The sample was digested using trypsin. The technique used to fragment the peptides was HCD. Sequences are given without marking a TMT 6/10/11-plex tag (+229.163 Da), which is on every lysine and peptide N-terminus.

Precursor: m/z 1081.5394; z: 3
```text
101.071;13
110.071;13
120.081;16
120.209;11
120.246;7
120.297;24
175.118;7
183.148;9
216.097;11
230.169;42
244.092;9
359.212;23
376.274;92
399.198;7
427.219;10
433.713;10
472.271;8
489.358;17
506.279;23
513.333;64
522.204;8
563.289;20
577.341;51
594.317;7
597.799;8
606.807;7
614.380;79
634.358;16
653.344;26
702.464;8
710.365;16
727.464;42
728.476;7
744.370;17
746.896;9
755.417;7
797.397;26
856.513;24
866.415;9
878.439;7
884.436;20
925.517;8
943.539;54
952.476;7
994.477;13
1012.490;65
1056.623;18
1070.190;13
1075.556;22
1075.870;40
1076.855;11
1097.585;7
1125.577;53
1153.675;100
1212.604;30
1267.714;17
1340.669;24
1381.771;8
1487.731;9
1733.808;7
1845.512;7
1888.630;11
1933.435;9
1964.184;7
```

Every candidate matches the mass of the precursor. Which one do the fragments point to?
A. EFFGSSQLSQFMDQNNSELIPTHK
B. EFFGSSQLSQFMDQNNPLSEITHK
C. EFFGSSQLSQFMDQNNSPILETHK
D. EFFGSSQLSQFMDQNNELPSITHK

B.

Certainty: strong
Ion assignments: 376.274 is y1+; 513.333 is y2+; 614.380 is y3+; 727.464 is y4+; 856.513 is y5+; 943.539 is y6+; 472.271 is y6++; 1056.623 is y7+; 1153.675 is y8+; 577.341 is y8++; 1267.714 is y9+; 634.358 is y9++; 1381.771 is y10+; 755.417 is y11++; 878.439 is y13++; 359.212 is b1+; 506.279 is b2+; 653.344 is b3+; 710.365 is b4+; 797.397 is b5+; 884.436 is b6+; 1012.490 is b7+; 1125.577 is b8+; 1212.604 is b9+; 1340.669 is b10+; 1487.731 is b11+; 1733.808 is b13+; 925.517 is y6-H2O+; 746.896 is y11-NH3++; 866.415 is b6-H2O+; 994.477 is b7-H2O+; 1097.585 is a8+; 1075.870 is precursor-NH3+++; 216.097 is int. SQ; 244.092 is int. DQ; 427.219 is int. PLSE; 101.071 is imm. Q; 110.071 is imm. H; 120.081 is imm. F; 230.169 is whole tag